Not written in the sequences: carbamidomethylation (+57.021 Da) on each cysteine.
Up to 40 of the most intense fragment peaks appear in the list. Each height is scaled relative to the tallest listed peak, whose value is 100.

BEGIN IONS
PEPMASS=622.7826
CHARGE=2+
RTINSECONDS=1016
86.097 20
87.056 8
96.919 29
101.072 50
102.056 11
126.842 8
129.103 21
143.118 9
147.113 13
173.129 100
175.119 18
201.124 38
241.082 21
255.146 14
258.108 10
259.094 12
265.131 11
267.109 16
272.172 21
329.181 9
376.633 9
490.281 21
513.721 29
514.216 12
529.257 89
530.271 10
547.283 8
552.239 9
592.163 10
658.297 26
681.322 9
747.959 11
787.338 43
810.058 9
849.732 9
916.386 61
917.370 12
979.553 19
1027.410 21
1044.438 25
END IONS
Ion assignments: 175.119 y1 +R, 272.172 y2 +P, 529.257 y4 +PC, 658.297 y5 +E, 787.338 y6 +E, 916.386 y7 +E, 1044.438 y8 +Q, 201.124 b2 +SL, 329.181 b3 +Q, 255.146 y2-NH3, 1027.410 y8-NH3, 513.721 y8-H2O(2+), 514.216 y8-NH3(2+), 173.129 a2, 241.082 int(EE-H2O), 258.108 int(QE), 259.094 int(EE), 86.097 imm L/I, 101.072 imm Q, 102.056 imm E
ID: SLQEEEPCPR (near certain, 99%)
Modifications: only the fixed ones
Chemical formula: C50H81N15O20S
Theoretical neutral mass: 1243.5503 Da
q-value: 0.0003
Protein: Muskelin (MKLN1, Q9UL63)
Location: 575-584
Protein's organism: Homo sapiens
Precursor neutral mass: 1243.551 Da

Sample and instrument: organism=Homo sapiens. The sample: strain: HEK293; material: cultured cells; genotype: expressing SELENON R189* nonsense variant (FLAG-tagged); treatment: sodium selenite; dose: 1 µM; extract: FLAG immunoprecipitation, gel-separated. enzyme=trypsin. MS instrument: Q Exactive | fragmentation: HCD.